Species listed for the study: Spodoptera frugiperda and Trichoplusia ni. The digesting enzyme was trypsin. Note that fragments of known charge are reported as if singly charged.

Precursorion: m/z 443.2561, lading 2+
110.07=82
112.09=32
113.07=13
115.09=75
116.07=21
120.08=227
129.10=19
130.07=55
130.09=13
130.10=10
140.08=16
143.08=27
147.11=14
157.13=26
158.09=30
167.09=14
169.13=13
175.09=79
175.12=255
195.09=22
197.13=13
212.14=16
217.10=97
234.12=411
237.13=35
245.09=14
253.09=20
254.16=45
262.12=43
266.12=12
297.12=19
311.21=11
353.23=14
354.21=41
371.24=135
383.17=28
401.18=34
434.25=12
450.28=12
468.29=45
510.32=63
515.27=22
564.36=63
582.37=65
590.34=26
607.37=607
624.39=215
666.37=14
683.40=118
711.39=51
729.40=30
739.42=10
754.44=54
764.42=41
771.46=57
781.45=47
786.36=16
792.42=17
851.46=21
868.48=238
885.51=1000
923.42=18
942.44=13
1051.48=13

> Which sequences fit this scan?
NFPRPVR
Probability correct: 90%
Could also be: -

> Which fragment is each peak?
- 112.09: R-NH3 immonium
- 120.08: F immonium
- 158.09: y1-NH3
- 169.13: int PV-CO
- 175.12: y1
- 197.13: int PV
- 234.12: a2
- 245.09: b2-NH3
- 254.16: int PR
- 262.12: b2
- 353.23: y3-H2O
- 354.21: y3-NH3
- 371.24: y3
- 434.25: precursor-H2O++
- 450.28: int PRPV
- 510.32: y4-NH3
- 515.27: b4
- 607.37: y5-NH3
- 624.39: y5
- 683.40: a6
- 711.39: b6
- 754.44: y6-NH3
- 771.46: y6
- 885.51: precursor

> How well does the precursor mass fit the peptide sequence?
The m/z calculates to 443.2563, so the error is -0.5 ppm.

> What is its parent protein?
ATP synthase subunit b (LOC118277946, A0A9R0DGW0, Spodoptera frugiperda), residues 35 to 41; it is shared, with other genes numbering 2.

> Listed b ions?
b2, b4 and b6.

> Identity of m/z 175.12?
The peak at m/z 175.12 belongs to y1, i.e. the last residue (R), charge 1+.